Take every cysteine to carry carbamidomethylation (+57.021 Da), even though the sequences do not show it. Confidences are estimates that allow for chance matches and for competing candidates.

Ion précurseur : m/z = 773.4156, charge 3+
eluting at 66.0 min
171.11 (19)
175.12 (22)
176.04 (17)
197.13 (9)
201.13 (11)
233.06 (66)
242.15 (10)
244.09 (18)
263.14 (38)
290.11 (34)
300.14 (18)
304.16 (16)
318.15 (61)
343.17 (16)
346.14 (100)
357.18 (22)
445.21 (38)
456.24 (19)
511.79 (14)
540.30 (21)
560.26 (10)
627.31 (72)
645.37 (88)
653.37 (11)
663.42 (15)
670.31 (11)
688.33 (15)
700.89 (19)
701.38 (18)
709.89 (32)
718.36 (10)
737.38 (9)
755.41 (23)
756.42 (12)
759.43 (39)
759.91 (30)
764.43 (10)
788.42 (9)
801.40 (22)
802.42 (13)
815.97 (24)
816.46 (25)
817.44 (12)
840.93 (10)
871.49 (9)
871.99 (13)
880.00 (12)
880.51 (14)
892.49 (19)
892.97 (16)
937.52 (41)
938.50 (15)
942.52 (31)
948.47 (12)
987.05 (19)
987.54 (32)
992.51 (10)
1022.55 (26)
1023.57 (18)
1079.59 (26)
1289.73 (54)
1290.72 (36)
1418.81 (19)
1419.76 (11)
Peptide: [+27.9949]-M[+15.9949]GLVDQLVEPLGPGLKPPEER, 0.90
Modifications: formylation on the N-terminus and oxidation on M1
Molecular formula: C102H168N26O33S
Calculated mass: 2317.1988 Da
Backbone bonds with an ion: 15 of 20
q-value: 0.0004
From protein: Trifunctional enzyme subunit alpha, mitochondrial (HADHA, P40939)
Residues: 215-235
Assignments: 171.11 is int(GL), 175.12 is y1, 176.04 is b1, 233.06 is b2, 242.15 is int(QL), 304.16 is y2, 318.15 is a3, 343.17 is int(VDQ), 346.14 is b3, 357.18 is int(DQL), 445.21 is b4, 511.79 is y9 2+, 540.30 is y10 2+, 627.31 is y5, 645.37 is y12 2+, 700.89 is y13-H2O 2+, 701.38 is y13-NH3 2+, 709.89 is y13 2+, 737.38 is y6-H2O, 755.41 is y6, 759.43 is y14 2+, 801.40 is b7, 815.97 is y15 2+, 871.49 is y16-NH3 2+, 871.99 is y16-NH3 2+ 13C, 880.00 is y16 2+, 880.51 is y16 2+ 13C, 937.52 is y17 2+, 987.05 is y18 2+, 1022.55 is y9, 1079.59 is y10, 1289.73 is y12

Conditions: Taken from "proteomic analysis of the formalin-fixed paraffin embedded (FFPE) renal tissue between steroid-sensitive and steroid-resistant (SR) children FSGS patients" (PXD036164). The sample was taken from Homo sapiens. Protease for the digest: trypsin. Instrument and fragmentation method: Q Exactive HF, HCD.